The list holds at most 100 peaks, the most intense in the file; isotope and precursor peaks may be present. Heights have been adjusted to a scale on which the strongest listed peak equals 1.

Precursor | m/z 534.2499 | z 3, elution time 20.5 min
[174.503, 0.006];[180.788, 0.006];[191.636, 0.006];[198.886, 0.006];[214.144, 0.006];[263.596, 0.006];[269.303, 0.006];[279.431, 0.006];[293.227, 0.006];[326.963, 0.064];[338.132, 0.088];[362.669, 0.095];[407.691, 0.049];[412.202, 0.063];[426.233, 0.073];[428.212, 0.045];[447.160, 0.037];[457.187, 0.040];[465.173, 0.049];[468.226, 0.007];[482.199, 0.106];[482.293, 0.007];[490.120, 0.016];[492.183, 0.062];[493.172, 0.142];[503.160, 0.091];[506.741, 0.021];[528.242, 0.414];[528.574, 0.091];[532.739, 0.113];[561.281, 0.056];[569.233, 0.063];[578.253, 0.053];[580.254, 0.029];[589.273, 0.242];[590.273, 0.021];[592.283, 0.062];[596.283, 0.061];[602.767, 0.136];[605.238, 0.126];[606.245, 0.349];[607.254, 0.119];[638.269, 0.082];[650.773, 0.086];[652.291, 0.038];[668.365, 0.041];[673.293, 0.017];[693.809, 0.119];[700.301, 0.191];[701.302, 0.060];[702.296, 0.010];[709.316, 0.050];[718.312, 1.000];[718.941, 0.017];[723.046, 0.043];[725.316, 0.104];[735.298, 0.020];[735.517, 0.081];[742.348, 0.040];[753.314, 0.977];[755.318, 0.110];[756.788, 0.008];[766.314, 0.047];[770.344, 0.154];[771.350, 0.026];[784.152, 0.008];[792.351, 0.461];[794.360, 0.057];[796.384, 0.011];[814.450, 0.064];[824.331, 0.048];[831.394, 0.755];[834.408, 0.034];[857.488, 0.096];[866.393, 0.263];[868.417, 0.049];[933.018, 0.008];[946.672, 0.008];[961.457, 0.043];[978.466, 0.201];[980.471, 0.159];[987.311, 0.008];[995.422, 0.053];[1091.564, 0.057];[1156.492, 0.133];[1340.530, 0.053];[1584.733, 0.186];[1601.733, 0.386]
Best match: QDEHLFLEC(cam)QGPK
Certainty: 0.99
Calculated monoisotopic mass: 1599.7351 Da
Precursor mass error: -4.5 ppm
Bond coverage: 6 of 12
From protein: Uncharacterized protein (PDIGIT_LOCUS276, A0A9W4XCY7)
Species: Periconia digitata
Annotation:
589.273 → y5
718.312 → y6
831.394 → y7
978.466 → y8
1091.564 → y9
770.344 → b6
506.741 → b8²⁺
650.773 → b10²⁺
700.301 → y6-H2O
407.691 → y7-NH3²⁺
961.457 → y8-NH3
492.183 → b4-H2O
493.172 → b4-NH3
606.245 → b5-NH3
753.314 → b6-NH3
866.393 → b7-NH3
995.422 → b8-NH3
578.253 → b9-NH3²⁺
1340.530 → b11-NH3
742.348 → a6
528.242 → precursor-H2O³⁺
528.574 → precursor-H2O³⁺ iso1
590.273 → y5 iso1
607.254 → b5-NH3 iso1
701.302 → y6-H2O iso1
771.350 → b6 iso1

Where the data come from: Taxonomy: Periconia digitata. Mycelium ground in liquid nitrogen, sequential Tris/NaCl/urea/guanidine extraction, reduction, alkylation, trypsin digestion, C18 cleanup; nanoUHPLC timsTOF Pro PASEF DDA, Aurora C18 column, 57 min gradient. Recorded for this sample: strain: Y3 (CNCM I-4278); material: mycelium. The protease used was trypsin. These spectra were measured on timsTOF Pro.